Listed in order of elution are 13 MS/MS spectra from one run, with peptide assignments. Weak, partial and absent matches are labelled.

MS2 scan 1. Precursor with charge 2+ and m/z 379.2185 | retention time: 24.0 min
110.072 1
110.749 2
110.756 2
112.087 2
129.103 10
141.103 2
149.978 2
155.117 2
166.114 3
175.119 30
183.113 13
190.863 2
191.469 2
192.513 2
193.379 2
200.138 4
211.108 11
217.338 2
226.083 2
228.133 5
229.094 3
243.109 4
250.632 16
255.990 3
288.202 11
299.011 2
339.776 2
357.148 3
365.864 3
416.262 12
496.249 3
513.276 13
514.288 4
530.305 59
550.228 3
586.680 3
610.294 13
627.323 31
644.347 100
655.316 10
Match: INNQLR
Estimated probability: 98%
Competing matches: none
Ions assigned: [(112.087, "immonium R-NH3"), (175.119, "y1"), (200.138, "a2"), (211.108, "b2-NH3"), (228.133, "b2"), (229.094, "int. NN"), (243.109, "int. NQ"), (288.202, "y2"), (416.262, "y3"), (513.276, "y4-NH3"), (530.305, "y4"), (627.323, "y5-NH3"), (644.347, "y5")]

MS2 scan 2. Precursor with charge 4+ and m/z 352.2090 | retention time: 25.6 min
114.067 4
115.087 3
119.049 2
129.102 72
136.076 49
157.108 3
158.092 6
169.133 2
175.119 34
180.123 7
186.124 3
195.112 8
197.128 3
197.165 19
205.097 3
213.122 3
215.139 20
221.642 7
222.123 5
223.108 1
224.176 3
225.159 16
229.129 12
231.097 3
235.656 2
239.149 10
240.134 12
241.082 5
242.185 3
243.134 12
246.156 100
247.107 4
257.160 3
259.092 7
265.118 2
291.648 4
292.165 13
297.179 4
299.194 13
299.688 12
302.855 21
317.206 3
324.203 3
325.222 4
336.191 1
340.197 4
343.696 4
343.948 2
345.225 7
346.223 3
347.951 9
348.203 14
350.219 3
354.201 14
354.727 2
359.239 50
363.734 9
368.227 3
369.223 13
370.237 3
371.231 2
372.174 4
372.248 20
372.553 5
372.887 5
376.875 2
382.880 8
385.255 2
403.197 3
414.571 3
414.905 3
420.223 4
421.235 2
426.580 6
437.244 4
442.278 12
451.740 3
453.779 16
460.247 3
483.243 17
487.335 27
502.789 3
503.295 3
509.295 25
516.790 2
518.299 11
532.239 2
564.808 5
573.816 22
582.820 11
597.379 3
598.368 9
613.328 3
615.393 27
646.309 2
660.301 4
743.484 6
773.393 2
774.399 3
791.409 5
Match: KLEEYKQKLAR
Estimated probability: 99%
Competing matches: none
Ions assigned: [(136.076, "immonium Y"), (157.108, "y1-H2O"), (158.092, "y1-NH3"), (175.119, "y1"), (180.123, "y3^2"), (215.139, "int. LE-CO"), (224.176, "b2-H2O"), (225.159, "b2-NH3"), (229.129, "y2-NH3"), (231.097, "int. EE-CO"), (235.656, "y4-NH3^2"), (241.082, "int. EE-H2O"), (242.185, "b2"), (243.134, "int. LE"), (246.156, "y2"), (257.160, "int. KQ"), (259.092, "int. EE"), (292.165, "int. YK"), (299.688, "y5-NH3^2"), (302.855, "y7^3"), (347.951, "precursor-NH3^4"), (348.203, "precursor-NH3^4 M+1"), (354.201, "b3-NH3"), (359.239, "y3"), (363.734, "y6-NH3^2"), (371.231, "b3"), (372.174, "int. LEE"), (372.248, "y6^2"), (385.255, "int. KQK"), (420.223, "int. YKQ"), (426.580, "y10^3"), (453.779, "y7^2"), (460.247, "b7^2"), (483.243, "b4-NH3"), (487.335, "y4"), (509.295, "y8-H2O^2"), (518.299, "y8^2"), (573.816, "y9-H2O^2"), (582.820, "y9^2"), (598.368, "y5-NH3"), (615.393, "y5"), (646.309, "b5-NH3"), (743.484, "y6"), (774.399, "b6-NH3")]

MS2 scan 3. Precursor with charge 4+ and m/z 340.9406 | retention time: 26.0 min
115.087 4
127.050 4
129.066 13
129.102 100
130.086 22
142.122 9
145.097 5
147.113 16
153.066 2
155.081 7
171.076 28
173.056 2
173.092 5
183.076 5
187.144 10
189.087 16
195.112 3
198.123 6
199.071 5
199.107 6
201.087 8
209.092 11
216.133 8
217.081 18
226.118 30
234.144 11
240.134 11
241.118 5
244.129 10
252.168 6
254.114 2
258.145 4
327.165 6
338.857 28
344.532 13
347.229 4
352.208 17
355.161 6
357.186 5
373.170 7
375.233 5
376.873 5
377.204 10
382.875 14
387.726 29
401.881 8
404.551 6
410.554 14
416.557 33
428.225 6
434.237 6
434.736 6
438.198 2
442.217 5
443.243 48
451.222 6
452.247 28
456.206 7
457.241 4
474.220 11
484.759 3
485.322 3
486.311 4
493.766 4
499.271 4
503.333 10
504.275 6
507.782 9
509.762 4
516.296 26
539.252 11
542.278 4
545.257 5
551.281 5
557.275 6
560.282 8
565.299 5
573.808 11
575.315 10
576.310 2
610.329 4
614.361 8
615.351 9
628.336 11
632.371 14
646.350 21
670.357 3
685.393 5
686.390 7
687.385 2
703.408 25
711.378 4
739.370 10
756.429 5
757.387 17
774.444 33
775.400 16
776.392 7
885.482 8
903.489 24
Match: ITDKEAAERLSK
Estimated probability: 99%
Competing matches: none
Ions assigned: [(129.102, "y1-H2O"), (130.086, "y1-NH3"), (147.113, "y1"), (173.092, "int. EA-CO"), (183.076, "int. EA-H2O"), (187.144, "a2"), (189.087, "int. TD-CO"), (199.071, "int. TD-H2O"), (201.087, "int. EA"), (216.133, "y2-H2O"), (217.081, "int. TD"), (234.144, "y2"), (240.134, "int. KE-H2O"), (244.129, "int. DK"), (252.168, "y4^2"), (258.145, "int. KE"), (344.532, "y9^3"), (347.229, "y3"), (352.208, "y6^2"), (355.161, "int. DKE-H2O"), (357.186, "int. AER"), (373.170, "int. DKE"), (382.875, "y10^3"), (387.726, "y7^2"), (416.557, "y11^3"), (428.225, "int. AAER"), (443.243, "y8-H2O^2"), (452.247, "y8^2"), (474.220, "int. TDKE"), (485.322, "y4-H2O"), (503.333, "y4"), (507.782, "y9-NH3^2"), (516.296, "y9^2"), (565.299, "y10-NH3^2"), (573.808, "y10^2"), (614.361, "y5-H2O"), (615.351, "y5-NH3"), (632.371, "y5"), (685.393, "y6-H2O"), (703.408, "y6"), (756.429, "y7-H2O"), (774.444, "y7"), (885.482, "y8-H2O"), (903.489, "y8")]

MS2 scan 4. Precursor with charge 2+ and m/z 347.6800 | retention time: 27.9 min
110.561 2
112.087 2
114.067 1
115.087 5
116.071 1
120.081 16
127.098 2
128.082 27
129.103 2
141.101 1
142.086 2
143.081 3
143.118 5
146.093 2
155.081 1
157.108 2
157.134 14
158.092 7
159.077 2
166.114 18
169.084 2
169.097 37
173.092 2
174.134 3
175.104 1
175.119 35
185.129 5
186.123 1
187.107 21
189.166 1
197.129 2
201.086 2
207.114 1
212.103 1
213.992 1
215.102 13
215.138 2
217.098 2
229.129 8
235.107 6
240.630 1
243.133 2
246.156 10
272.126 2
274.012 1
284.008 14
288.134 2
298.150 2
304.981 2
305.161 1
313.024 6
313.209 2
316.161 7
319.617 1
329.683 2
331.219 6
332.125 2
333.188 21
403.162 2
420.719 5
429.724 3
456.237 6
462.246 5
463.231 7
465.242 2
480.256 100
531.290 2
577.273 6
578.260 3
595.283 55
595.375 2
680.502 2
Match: VDFSAR
Estimated probability: 99%
Competing matches: none
Ions assigned: [(112.087, "immonium R-NH3"), (120.081, "immonium F"), (157.108, "y1-H2O"), (158.092, "y1-NH3"), (159.077, "int. SA"), (175.119, "y1"), (187.107, "a2"), (207.114, "int. FS-CO"), (215.102, "b2"), (217.098, "int. FS-H2O"), (229.129, "y2-NH3"), (235.107, "int. FS"), (240.630, "y4^2"), (246.156, "y2"), (316.161, "y3-NH3"), (333.188, "y3"), (462.246, "y4-H2O"), (463.231, "y4-NH3"), (480.256, "y4"), (577.273, "y5-H2O"), (578.260, "y5-NH3"), (595.283, "y5")]

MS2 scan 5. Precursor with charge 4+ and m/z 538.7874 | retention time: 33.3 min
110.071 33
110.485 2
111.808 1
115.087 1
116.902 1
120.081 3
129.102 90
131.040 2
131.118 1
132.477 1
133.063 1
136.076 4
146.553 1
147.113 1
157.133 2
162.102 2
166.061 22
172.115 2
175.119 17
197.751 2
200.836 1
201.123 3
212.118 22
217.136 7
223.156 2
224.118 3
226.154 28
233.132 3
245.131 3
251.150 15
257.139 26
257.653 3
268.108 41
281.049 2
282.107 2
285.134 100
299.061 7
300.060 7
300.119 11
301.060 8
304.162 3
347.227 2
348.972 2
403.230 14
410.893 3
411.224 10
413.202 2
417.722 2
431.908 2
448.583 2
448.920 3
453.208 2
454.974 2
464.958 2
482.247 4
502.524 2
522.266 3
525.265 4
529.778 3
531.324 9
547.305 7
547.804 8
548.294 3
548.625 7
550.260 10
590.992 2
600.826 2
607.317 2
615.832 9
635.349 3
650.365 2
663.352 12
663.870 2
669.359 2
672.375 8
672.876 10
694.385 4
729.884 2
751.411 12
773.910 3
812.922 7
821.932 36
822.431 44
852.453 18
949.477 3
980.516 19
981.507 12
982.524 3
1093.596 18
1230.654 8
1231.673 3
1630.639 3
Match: FHPKPSDLHLQTGYKVER
Estimated probability: 99%
Competing matches: none
Ions assigned: [(110.071, "immonium H"), (120.081, "immonium F"), (136.076, "immonium Y"), (175.119, "y1"), (223.156, "int. LH-CO"), (226.154, "int. PK"), (251.150, "int. LH"), (257.139, "a2"), (257.653, "y4-NH3^2"), (282.107, "int. PSD-H2O"), (285.134, "b2"), (300.119, "int. PSD"), (304.162, "y2"), (403.230, "y3"), (410.893, "y10^3"), (413.202, "int. PSDL"), (417.722, "y7-H2O^2"), (448.583, "y11^3"), (448.920, "y11^3 M+1"), (453.208, "int. SDLH"), (482.247, "y8-NH3^2"), (525.265, "int. PKPSD"), (531.324, "y4"), (547.305, "y9^2"), (547.804, "y9^2 M+1"), (548.294, "y14^3"), (550.260, "int. PSDLH"), (590.992, "y15^3"), (607.317, "y10-NH3^2"), (615.832, "y10^2"), (663.870, "y11-NH3^2"), (672.375, "y11^2"), (672.876, "y11^2 M+1"), (694.385, "y5"), (729.884, "b13^2"), (751.411, "y6"), (812.922, "y14-H2O^2"), (821.932, "y14^2"), (822.431, "y14^2 M+1"), (852.453, "y7"), (980.516, "y8"), (1093.596, "y9"), (1230.654, "y10")]

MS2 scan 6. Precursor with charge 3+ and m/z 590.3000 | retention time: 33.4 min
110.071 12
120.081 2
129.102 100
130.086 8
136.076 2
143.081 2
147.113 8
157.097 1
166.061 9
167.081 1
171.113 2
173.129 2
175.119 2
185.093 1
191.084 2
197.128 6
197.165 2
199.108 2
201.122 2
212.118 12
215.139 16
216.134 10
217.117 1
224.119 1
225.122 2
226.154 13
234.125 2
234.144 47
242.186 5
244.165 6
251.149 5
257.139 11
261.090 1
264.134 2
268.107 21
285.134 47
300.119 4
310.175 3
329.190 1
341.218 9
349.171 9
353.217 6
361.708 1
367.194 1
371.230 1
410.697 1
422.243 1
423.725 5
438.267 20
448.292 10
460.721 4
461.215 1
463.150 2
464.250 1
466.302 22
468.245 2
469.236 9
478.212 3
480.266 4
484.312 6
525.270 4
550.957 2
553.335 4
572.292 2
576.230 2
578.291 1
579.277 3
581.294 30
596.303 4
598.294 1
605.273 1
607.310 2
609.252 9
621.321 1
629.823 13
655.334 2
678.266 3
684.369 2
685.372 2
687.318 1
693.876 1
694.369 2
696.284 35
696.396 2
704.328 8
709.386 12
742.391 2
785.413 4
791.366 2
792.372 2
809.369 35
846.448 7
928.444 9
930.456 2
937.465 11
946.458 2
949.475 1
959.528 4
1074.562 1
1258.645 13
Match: FHPKPSDLHLQTGYK at M+1
Estimated probability: 90%
Competing matches: none
Ions assigned: [(110.071, "immonium H"), (120.081, "immonium F"), (129.102, "y1-H2O"), (130.086, "y1-NH3"), (136.076, "immonium Y"), (147.113, "y1"), (257.139, "a2"), (285.134, "b2"), (300.119, "int. PSD"), (310.175, "y2"), (367.194, "y3"), (423.725, "y7^2"), (468.245, "y4"), (480.266, "y8^2"), (572.292, "y10-H2O^2"), (578.291, "y5-H2O"), (579.277, "y5-NH3"), (581.294, "y10^2"), (596.303, "y5"), (621.321, "y11-NH3^2"), (629.823, "y11^2"), (693.876, "y12^2"), (694.369, "b6"), (709.386, "y6"), (742.391, "y13^2"), (792.372, "b7-NH3"), (846.448, "y7"), (959.528, "y8"), (1074.562, "y9"), (1258.645, "y11")]

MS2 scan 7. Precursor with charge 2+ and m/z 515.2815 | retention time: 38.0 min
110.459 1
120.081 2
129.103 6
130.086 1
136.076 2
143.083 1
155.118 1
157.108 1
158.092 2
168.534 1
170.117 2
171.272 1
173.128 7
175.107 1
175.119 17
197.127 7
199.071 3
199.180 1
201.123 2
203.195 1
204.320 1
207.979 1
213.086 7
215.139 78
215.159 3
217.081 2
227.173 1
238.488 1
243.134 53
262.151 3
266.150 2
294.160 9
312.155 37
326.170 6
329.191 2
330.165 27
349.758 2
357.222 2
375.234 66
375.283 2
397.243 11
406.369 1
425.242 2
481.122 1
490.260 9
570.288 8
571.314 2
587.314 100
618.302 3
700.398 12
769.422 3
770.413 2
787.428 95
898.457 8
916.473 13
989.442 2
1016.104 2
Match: IQ(deam)SLPDLSR
Estimated probability: 99%
Competing matches: none
Ions assigned: [(157.108, "y1-H2O"), (158.092, "y1-NH3"), (173.128, "int. SL-CO"), (175.119, "y1"), (199.071, "int. Q(deam)S-H2O"), (201.123, "int. SL"), (213.086, "int. PD"), (215.139, "a2"), (217.081, "int. Q(deam)S"), (243.134, "b2"), (262.151, "y2"), (294.160, "y5^2"), (312.155, "b3-H2O"), (326.170, "int. LPD"), (330.165, "b3"), (357.222, "y3-H2O"), (375.234, "y3"), (425.242, "b4-H2O"), (490.260, "y4"), (570.288, "y5-NH3"), (587.314, "y5"), (700.398, "y6"), (769.422, "y7-H2O"), (787.428, "y7"), (898.457, "y8-H2O"), (916.473, "y8")]

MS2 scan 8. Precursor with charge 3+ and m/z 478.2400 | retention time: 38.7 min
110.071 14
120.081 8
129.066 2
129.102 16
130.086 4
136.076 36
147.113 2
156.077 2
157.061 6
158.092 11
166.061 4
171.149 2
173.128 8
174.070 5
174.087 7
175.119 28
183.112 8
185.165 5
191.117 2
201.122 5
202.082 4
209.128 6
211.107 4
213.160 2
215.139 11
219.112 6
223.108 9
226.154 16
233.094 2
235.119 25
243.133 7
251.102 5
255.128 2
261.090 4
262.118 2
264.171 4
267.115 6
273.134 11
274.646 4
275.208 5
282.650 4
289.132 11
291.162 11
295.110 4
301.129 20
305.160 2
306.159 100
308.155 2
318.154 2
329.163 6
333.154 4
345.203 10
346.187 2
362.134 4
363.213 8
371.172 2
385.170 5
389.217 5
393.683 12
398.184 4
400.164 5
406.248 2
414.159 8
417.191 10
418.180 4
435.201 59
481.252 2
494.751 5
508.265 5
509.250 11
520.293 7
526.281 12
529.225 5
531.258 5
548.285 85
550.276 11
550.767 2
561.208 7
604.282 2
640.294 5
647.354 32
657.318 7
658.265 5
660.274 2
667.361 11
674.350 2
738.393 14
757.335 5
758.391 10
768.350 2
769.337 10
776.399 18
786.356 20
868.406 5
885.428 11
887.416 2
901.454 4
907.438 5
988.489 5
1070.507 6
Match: KPHYMEVLEMR
Estimated probability: 99%
Competing matches: none
Ions assigned: [(110.071, "immonium H"), (136.076, "immonium Y"), (158.092, "y1-NH3"), (175.119, "y1"), (185.165, "int. VL-CO"), (209.128, "b2-NH3"), (213.160, "int. VL"), (215.139, "int. LE-CO"), (226.154, "b2"), (233.094, "int. ME-CO"), (235.119, "int. PH"), (243.133, "int. LE"), (255.128, "b4-NH3^2"), (261.090, "int. ME"), (267.115, "int. YM-CO"), (273.134, "int. HY-CO"), (274.646, "y4^2"), (289.132, "y2-NH3"), (295.110, "int. YM"), (301.129, "int. HY"), (306.159, "y2"), (329.163, "b5^2"), (345.203, "b3-H2O"), (346.187, "b3-NH3"), (363.213, "b3"), (385.170, "b6-NH3^2"), (393.683, "b6^2"), (398.184, "int. PHY"), (417.191, "y3-H2O"), (435.201, "y3"), (508.265, "b4-H2O"), (509.250, "b4-NH3"), (526.281, "b4"), (529.225, "int. PHYM"), (531.258, "y4-NH3"), (548.285, "y4"), (561.208, "int. HYME"), (604.282, "y9^2"), (640.294, "b5-NH3"), (647.354, "y5"), (657.318, "b5"), (658.265, "int. PHYME"), (757.335, "int. PHYMEV"), (758.391, "y6-H2O"), (768.350, "b6-H2O"), (769.337, "b6-NH3"), (776.399, "y6"), (786.356, "b6"), (868.406, "b7-NH3"), (885.428, "b7"), (907.438, "y7"), (1070.507, "y8")]

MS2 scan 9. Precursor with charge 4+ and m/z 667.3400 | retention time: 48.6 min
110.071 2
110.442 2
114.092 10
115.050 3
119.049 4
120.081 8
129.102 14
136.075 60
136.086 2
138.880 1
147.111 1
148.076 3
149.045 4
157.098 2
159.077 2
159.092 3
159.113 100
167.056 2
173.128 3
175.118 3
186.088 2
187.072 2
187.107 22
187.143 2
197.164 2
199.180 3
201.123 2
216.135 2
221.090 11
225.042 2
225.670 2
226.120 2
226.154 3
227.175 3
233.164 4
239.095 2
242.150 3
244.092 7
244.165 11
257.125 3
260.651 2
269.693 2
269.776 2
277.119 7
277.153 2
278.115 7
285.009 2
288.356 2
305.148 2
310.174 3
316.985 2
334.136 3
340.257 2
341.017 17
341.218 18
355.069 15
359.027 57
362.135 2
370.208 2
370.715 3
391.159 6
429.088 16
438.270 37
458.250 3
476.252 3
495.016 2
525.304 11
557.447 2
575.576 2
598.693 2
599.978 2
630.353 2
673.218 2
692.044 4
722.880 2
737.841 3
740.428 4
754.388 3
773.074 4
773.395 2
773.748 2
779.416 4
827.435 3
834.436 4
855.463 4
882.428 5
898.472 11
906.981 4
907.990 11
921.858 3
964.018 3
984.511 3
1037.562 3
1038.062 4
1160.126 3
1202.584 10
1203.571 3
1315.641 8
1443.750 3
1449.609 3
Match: SVYGGEFIQ(deam)QLKLSMEDSKSPPPK
Estimated probability: 45%
Competing matches: SVYGGEFIQQ(deam)LKLSMEDSKSPPPK (prob. 35%); SVYGGEFIQQLKLSMEDSKSPPPK at M+1 (prob. 20%)
Ions assigned for the first candidate: [(115.050, "int. GG"), (120.081, "immonium F"), (129.102, "y1-H2O"), (136.075, "immonium Y"), (147.111, "y1"), (159.077, "int. GE-CO"), (159.113, "a2"), (173.128, "int. LS-CO"), (187.072, "int. GE"), (187.107, "b2"), (201.123, "int. LS"), (216.135, "int. SK"), (221.090, "int. YG"), (226.154, "y2-H2O"), (242.150, "int. QL"), (244.092, "int. GGE"), (244.165, "y2"), (277.119, "int. EF"), (278.115, "int. YGG"), (341.218, "y3"), (370.715, "y7^2"), (391.159, "int. GGEF"), (438.270, "y4"), (525.304, "y5"), (692.044, "y18^3"), (740.428, "y7"), (773.074, "y21^3"), (834.436, "y15-NH3^2"), (855.463, "y8"), (898.472, "y16-H2O^2"), (964.018, "y17^2"), (984.511, "y9"), (1037.562, "y18^2"), (1038.062, "y18^2 M+1"), (1202.584, "y11"), (1203.571, "b22-NH3^2"), (1315.641, "y12"), (1443.750, "y13")]

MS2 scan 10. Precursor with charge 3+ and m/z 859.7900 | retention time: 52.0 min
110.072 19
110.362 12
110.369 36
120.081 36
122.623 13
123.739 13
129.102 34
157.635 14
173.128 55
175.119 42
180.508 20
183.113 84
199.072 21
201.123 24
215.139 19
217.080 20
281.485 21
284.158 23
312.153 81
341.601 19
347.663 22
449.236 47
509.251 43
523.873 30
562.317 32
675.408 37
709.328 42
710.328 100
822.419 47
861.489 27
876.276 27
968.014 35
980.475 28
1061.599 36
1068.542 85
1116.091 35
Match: LSELSNSQQSVQTLSLWLIHHR at M+1
Estimated probability: 90%
Competing matches: none
Ions assigned: [(110.072, "immonium H"), (173.128, "a2"), (175.119, "y1"), (183.113, "b2-H2O"), (201.123, "b2"), (312.153, "b3-H2O"), (449.236, "y3"), (562.317, "y4"), (675.408, "y5"), (861.489, "y6"), (1061.599, "y8")]

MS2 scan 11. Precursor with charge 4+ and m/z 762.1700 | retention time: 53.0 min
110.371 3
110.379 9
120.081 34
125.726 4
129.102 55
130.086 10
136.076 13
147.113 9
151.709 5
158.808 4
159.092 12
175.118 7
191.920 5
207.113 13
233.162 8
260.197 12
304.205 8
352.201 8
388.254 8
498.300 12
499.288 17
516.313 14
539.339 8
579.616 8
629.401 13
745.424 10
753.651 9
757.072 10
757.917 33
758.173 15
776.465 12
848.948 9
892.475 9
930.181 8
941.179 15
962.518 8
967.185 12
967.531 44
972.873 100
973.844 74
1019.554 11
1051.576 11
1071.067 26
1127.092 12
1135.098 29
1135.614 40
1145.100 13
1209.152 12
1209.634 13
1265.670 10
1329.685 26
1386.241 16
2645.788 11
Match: KPLERLLNIWQ(deam)ERSVYGGEFIQQLK
Estimated probability: 65%
Competing matches: KPLERLLNIWQERSVYGGEFIQQLK at M+1 (prob. 10%); KPLERLLN(deam)IWQERSVYGGEFIQQLK (prob. 10%)
Ions assigned for the first candidate: [(120.081, "immonium F"), (129.102, "y1-H2O"), (130.086, "y1-NH3"), (136.076, "immonium Y"), (147.113, "y1"), (159.092, "immonium W"), (260.197, "y2"), (388.254, "y3"), (498.300, "y4-H2O"), (499.288, "y4-NH3"), (516.313, "y4"), (539.339, "b9^2"), (629.401, "y5"), (757.917, "precursor-NH3^4"), (758.173, "precursor-NH3^4 M+1"), (776.465, "y6"), (962.518, "y8"), (967.185, "b24^3"), (1019.554, "y9"), (1071.067, "b18^2"), (1127.092, "b19-NH3^2"), (1135.614, "b19^2"), (1209.152, "b20^2"), (1265.670, "b21^2"), (1329.685, "b22^2")]

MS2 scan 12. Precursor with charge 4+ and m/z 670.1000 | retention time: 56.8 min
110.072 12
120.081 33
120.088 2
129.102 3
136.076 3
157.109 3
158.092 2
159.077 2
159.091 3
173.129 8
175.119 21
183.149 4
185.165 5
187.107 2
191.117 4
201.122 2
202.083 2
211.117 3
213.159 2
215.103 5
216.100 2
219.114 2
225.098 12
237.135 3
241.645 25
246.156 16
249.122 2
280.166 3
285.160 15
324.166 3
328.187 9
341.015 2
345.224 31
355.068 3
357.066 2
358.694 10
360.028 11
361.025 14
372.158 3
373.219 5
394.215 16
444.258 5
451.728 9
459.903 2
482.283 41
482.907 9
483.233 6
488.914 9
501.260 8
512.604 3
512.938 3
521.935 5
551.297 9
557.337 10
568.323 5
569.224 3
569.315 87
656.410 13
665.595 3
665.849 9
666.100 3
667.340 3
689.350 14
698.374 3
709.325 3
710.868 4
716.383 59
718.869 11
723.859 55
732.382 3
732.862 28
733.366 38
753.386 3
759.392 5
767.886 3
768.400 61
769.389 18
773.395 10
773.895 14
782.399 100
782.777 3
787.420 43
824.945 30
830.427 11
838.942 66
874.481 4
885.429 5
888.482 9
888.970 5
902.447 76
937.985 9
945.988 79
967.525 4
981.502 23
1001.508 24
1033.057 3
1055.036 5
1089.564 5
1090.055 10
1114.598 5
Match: RKGPEFTREFESVLVDAFSHVAR
Estimated probability: 99%
Competing matches: none
Ions assigned: [(110.072, "immonium H"), (120.081, "immonium F"), (157.109, "y1-H2O"), (158.092, "y1-NH3"), (175.119, "y1"), (185.165, "int. VL-CO"), (187.107, "int. SV"), (191.117, "int. AF-CO"), (213.159, "int. VL"), (215.103, "int. VD"), (219.114, "int. AF"), (225.098, "int. SH"), (237.135, "int. HV"), (241.645, "y4^2"), (246.156, "y2"), (249.122, "int. FT"), (285.160, "y5^2"), (324.166, "int. SHV"), (328.187, "int. LVD"), (345.224, "y3"), (358.694, "y6^2"), (394.215, "y7^2"), (451.728, "y8^2"), (459.903, "b11^3"), (482.283, "y4"), (488.914, "b12^3"), (501.260, "y9^2"), (521.935, "b13^3"), (551.297, "b9^2"), (568.323, "b5"), (569.315, "y5"), (665.595, "precursor-H2O^4"), (665.849, "precursor-NH3^4"), (666.100, "precursor-NH3^4 M+1"), (689.350, "b11^2"), (716.383, "y6"), (723.859, "b12-H2O^2"), (732.862, "b12^2"), (733.366, "b12^2 M+1"), (773.395, "b13-H2O^2"), (773.895, "b13-NH3^2"), (782.399, "b13^2"), (787.420, "y7"), (830.427, "b14-NH3^2"), (838.942, "b14^2"), (885.429, "y8-NH3"), (888.482, "b15^2"), (902.447, "y8"), (945.988, "b16^2"), (981.502, "b17^2"), (1001.508, "y9"), (1055.036, "b18^2"), (1089.564, "b19-H2O^2"), (1090.055, "b19-NH3^2"), (1114.598, "y10")]

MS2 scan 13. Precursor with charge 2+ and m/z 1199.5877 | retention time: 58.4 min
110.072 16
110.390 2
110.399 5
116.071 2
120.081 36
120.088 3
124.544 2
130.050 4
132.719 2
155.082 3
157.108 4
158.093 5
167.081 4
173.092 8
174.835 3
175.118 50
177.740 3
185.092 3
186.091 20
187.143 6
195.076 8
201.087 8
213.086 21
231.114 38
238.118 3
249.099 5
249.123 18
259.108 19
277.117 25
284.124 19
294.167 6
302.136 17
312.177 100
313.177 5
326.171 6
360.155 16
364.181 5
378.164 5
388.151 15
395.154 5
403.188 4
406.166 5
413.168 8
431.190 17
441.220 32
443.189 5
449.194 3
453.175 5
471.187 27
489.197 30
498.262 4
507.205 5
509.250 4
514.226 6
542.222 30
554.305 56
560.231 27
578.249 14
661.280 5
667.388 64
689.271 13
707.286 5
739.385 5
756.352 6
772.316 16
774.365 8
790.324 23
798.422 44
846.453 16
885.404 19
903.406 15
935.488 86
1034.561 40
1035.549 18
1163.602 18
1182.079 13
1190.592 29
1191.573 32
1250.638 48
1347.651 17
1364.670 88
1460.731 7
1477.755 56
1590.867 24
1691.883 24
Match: EFETAETLLNSEVHMLLEHR
Estimated probability: 99%
Competing matches: none
Ions assigned: [(110.072, "immonium H"), (120.081, "immonium F"), (155.082, "int. TA-H2O"), (157.108, "y1-H2O"), (158.093, "y1-NH3"), (173.092, "int. TA"), (175.118, "y1"), (201.087, "int. AE"), (249.123, "a2"), (259.108, "b2-H2O"), (277.117, "b2"), (284.124, "int. ETA-H2O"), (294.167, "y2-H2O"), (302.136, "int. ETA"), (312.177, "y2"), (378.164, "a3"), (388.151, "b3-H2O"), (406.166, "b3"), (441.220, "y3"), (489.197, "b4-H2O"), (507.205, "b4"), (554.305, "y4"), (560.231, "b5-H2O"), (578.249, "b5"), (667.388, "y5"), (689.271, "b6-H2O"), (707.286, "b6"), (739.385, "y12^2"), (790.324, "b7-H2O"), (798.422, "y6"), (846.453, "y14^2"), (903.406, "b8-H2O"), (935.488, "y7"), (1034.561, "y8"), (1163.602, "y9"), (1190.592, "precursor-H2O^2"), (1250.638, "y10"), (1347.651, "y11-NH3"), (1364.670, "y11"), (1460.731, "y12-NH3"), (1477.755, "y12"), (1590.867, "y13"), (1691.883, "y14")]

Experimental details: The biological source of the sample is Homo sapiens. Protease for the digest: trypsin. Frag. method: HCD.